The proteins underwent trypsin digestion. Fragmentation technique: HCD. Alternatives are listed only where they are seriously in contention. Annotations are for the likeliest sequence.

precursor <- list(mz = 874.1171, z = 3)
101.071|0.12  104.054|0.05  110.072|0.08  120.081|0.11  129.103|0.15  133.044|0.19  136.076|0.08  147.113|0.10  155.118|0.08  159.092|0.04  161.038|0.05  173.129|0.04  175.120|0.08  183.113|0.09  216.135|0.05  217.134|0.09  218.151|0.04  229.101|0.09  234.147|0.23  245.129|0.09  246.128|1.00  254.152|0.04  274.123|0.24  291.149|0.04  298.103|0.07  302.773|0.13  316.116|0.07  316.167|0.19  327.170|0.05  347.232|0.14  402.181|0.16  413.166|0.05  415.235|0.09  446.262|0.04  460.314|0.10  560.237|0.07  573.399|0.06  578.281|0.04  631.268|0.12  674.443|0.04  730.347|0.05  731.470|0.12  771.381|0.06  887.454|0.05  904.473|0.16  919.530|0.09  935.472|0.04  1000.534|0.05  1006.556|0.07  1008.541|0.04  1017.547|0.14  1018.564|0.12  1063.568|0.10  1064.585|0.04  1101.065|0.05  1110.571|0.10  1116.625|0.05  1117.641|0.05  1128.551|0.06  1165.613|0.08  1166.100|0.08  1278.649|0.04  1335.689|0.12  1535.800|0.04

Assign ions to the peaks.
a2 (246.128); b2 (274.123); y2 (234.147); a1 (133.044); b3 (402.181); y1-H2O (129.103); y3 (347.232); y15 (1335.689); y7 (731.470); immonium Q (101.071); immonium F (120.081); y4 (460.314); y1 (147.113); y11 (1063.568); y9 (919.530); immonium H (110.072); y24-NH3++ (1165.613); y10 (1006.556); b23-H2O++ (1128.551); y5 (573.399); y19++ (887.454); immonium M (104.054); y2-H2O (216.135); y23-H2O++ (1101.065); y20-NH3++ (935.472); y14 (1278.649); y17 (1535.800); y6 (674.443)

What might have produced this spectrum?
C[+57.0215]LQGFQLTHSLGGGTGSGMGTLLISK
Chance of being right: 0.99

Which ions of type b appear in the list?
b2 and b3.

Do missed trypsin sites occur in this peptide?
Missed cleavages: none.

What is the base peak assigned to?
The ion a2 gives the peak at m/z 246.128; it corresponds to the first 2 residues (CL), charge 1+, minus CO.

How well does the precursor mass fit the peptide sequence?
The error is +5.6 ppm relative to the theoretical m/z of 874.1122.